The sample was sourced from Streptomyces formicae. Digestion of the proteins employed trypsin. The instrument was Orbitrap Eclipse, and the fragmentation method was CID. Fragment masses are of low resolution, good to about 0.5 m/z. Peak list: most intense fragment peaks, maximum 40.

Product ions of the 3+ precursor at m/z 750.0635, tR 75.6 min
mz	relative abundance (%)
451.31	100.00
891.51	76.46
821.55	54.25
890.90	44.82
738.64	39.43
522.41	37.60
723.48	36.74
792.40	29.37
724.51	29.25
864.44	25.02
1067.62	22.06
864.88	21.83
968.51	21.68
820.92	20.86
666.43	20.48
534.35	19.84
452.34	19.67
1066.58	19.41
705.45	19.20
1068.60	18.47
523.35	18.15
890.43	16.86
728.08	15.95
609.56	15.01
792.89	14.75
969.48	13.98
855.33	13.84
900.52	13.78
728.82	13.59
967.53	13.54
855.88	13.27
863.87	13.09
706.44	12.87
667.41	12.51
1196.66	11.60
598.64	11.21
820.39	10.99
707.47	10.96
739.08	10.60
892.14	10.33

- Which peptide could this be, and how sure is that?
  * (+304.21)-C(+57.02)EIFIVEGDSAGGSAK(+304.21) [high]

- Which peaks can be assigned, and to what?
  y1+ (451.31) | y2+ (522.41) | y3+ (609.56) | y4+ (666.43) | y5+ (723.48) | b5+ (967.53) | b6+ (1066.58) | b10++ (728.08) | b13++ (820.39) | b14++ (863.87) | y5-H2O+ (705.45) | b15-H2O++ (890.43) | y1+ isotope (452.34)

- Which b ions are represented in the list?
  b5, b6, b10, b13 and b14.

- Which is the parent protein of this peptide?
  DNA gyrase subunit B (gyrB, A0ABY3WC08), residues 470 to 485.

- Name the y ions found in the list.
  y1, y2, y3, y4 and y5.

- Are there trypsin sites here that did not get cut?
  None.